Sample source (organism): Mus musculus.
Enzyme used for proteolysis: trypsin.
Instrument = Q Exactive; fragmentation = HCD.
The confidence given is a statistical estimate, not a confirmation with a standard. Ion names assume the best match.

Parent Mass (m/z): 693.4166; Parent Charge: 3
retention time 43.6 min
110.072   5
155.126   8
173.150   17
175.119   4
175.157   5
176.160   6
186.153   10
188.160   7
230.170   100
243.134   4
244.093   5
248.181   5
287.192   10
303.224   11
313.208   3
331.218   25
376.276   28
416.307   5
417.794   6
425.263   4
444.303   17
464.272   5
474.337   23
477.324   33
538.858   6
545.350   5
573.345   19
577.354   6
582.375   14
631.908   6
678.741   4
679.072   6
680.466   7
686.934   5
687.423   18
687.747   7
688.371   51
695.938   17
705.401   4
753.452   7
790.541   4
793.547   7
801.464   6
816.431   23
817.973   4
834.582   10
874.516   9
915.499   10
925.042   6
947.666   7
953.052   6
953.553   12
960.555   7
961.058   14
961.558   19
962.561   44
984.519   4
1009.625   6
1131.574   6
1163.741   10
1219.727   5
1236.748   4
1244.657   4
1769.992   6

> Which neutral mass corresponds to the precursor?
2077.228 Da, found by subtracting 1.00728 from the m/z and multiplying the difference by 3.

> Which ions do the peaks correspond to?
230.170 = tag ion, 243.134 = int(LE), 244.093 = int(DQ), 303.224 = a1, 331.218 = b1, 376.276 = y1, 416.307 = a2, 417.794 = y3++, 444.303 = b2, 474.337 = y4++, 477.324 = y2, 538.858 = y5++, 545.350 = a3, 573.345 = b3, 582.375 = y6++, 631.908 = y7++, 686.934 = y8-H2O++, 687.423 = int(SELK[TMT6plex]), 687.747 = precursor-NH3+++, 688.371 = b4, 695.938 = y8++, 753.452 = y9++, 801.464 = b10++, 816.431 = b5, 817.973 = y10++, 834.582 = y3, 874.516 = y11++, 915.499 = b6, 947.666 = y4, 984.519 = b7-H2O, 1131.574 = b8, 1163.741 = y6, 1244.657 = b9

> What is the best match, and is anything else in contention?
#1 [TMT6plex]-TLEDQVSELK[TMT6plex]TK[TMT6plex] 0.99

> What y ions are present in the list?
y1, y2, y3, y4, y5, y6, y7, y8, y9, y10 and y11.

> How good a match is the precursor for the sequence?
The m/z should be 693.4153 in theory, so the error is +1.9 ppm.

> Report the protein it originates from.
Myosin-1 (Myh1, Q5SX40), residues 1258 to 1269.